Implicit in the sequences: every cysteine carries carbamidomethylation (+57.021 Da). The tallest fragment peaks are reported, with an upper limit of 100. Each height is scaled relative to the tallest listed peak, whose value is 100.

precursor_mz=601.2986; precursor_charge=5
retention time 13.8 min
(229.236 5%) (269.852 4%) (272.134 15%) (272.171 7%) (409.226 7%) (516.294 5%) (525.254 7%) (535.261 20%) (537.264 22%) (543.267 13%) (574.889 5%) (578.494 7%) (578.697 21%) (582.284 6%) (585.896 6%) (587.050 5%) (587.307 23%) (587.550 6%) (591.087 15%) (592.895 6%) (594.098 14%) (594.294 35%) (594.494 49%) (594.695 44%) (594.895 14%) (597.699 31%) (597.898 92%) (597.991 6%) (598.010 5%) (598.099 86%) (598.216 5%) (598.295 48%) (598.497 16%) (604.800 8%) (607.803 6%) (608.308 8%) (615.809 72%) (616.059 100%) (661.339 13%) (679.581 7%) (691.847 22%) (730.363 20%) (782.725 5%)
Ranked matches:
  DRRDDRPSTTTYRPAPQGDRPFNQR | 90%
Mods: none
Molecular formula: C124H196N46O42
Theoretical neutral mass: 3001.4615 Da
Error: -1.6 ppm
Protein match: Translation initiation factor IF-2 (infB, Q9AC25)
Residues: 212-236
Neutral mass: 3001.457 Da
Residues whose order the peaks leave open: D1-R2, R3-R6, P7-R13, P14-A15, P16-D19, P21-R25
Fragment annotation: 597.898 [prec-NH3^5]; 598.099 [prec-NH3^5 isotope]; 598.295 [prec-NH3^5 2nd isotope]; 597.699 [prec-H2O^5]; 691.847 [y12++]; 730.363 [y19+++]; 598.497 [prec-NH3^5 3rd isotope]; 272.134 [b2+]; 661.339 [y5+]; 608.308 [y10++ isotope]; 525.254 [b4-H2O+]; 409.226 [y6++]; 607.803 [y10++]

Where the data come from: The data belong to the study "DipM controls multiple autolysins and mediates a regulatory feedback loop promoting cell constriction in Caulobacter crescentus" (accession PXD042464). organism=Caulobacter vibrioides. Experimental condition: strain: NA1000 derivative; material: cells; extract: anti-FLAG co-immunoprecipitation after formaldehyde crosslinking. Proteolysis: trypsin. Fragmentation: HCD; instrument: Q Exactive Plus.